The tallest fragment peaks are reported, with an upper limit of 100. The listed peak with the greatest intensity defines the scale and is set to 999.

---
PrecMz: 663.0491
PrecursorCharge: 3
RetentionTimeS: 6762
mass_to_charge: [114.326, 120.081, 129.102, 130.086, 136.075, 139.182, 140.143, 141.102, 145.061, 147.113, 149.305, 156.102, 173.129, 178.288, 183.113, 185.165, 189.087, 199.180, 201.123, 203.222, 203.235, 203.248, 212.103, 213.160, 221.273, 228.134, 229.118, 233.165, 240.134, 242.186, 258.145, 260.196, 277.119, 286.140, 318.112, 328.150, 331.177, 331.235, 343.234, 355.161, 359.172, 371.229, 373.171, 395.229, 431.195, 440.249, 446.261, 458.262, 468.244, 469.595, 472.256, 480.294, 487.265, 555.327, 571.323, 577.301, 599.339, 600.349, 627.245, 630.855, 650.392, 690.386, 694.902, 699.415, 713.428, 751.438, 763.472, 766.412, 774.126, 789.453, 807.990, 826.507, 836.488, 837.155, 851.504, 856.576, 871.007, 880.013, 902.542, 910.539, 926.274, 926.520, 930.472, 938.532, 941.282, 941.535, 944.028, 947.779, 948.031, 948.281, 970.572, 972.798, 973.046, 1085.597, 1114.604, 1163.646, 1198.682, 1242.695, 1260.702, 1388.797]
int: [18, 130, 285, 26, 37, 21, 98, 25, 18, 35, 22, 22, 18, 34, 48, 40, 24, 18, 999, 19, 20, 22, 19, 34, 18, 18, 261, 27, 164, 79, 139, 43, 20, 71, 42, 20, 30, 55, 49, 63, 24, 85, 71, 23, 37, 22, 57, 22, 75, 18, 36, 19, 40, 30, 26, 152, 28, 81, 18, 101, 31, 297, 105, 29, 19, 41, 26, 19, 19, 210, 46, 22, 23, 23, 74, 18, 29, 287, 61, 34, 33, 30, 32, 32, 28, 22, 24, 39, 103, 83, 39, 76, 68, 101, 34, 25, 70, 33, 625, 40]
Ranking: {"N(deam)LGSLLKPGGFLVIMDALK": "98%"}
Molecular formula: C92H155N21O25S
Share of listed intensity explained: 73%
Bonds covered: 16 of 18
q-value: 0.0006
Observed mass: 1986.125 Da
Stretches of unproven order: N1-L2
Labelled peaks:
| m/z | ion |
|---|---|
| 120.081 | Imm-F |
| 129.102 | y1-18 |
| 130.086 | y1-17 |
| 145.061 | internal GS |
| 147.113 | y1 |
| 185.165 | internal LV-28 |
| 201.123 | a2 |
| 212.103 | internal PGG |
| 213.160 | internal LV |
| 229.118 | b2 |
| 242.186 | y2-18 |
| 258.145 | a3 |
| 260.196 | y2 |
| 286.140 | b3 |
| 318.112 | internal MDA |
| 331.235 | y3 |
| 355.161 | b4-18 |
| 359.172 | internal PGGF |
| 371.229 | internal LGSL |
| 373.171 | b4 |
| 395.229 | y7^2+ |
| 431.195 | internal IMDA |
| 446.261 | y4 |
| 468.244 | b5-18 |
| 472.256 | internal PGGFL |
| 571.323 | internal PGGFLV |
| 577.301 | y5 |
| 599.339 | b6 |
| 630.855 | y12^2+ |
| 690.386 | y6 |
| 694.902 | y13^2+ |
| 751.438 | y14^2+ |
| 789.453 | y7 |
| 807.990 | y15^2+ |
| 851.504 | y16^2+ |
| 871.007 | y17-18^2+ |
| 880.013 | y17^2+ |
| 902.542 | y8 |
| 910.539 | a10 |
| 938.532 | b10 |
| 1085.597 | b11 |
| 1163.646 | y11 |
| 1198.682 | b12 |
| 1242.695 | y12-18 |
| 1260.702 | y12 |
| 1388.797 | y13 |

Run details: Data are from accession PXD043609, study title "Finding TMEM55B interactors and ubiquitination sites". The specimen is from Homo sapiens. Conditions of this sample: strain: U2OS; material: cells; genotype: overexpression of TMEM55B-GFP; extract: GFP immunoprecipitation, gel bands. For digestion, trypsin was used. Setup: Orbitrap Fusion Lumos, HCD.